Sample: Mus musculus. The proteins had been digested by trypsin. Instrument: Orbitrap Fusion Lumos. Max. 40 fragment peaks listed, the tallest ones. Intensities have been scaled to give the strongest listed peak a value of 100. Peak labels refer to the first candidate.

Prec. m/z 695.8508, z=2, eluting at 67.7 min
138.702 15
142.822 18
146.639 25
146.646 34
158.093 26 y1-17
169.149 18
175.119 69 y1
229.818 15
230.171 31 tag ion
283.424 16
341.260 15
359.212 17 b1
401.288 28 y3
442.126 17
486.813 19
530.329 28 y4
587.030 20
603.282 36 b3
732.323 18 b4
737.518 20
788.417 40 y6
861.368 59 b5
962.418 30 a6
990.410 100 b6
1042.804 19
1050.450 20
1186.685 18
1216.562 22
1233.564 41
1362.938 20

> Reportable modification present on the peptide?
Yes, it has a TMT 6/10/11-plex tag on the N-terminus.

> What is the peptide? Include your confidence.
(+229.16)-EEDEEELLR
Certainty: 99%

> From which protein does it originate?
Actin-binding LIM protein 1 (Ablim1, Q8K4G5), residues 674 to 682.

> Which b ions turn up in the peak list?
b1, b3, b4, b5 and b6.

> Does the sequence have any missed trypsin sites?
None.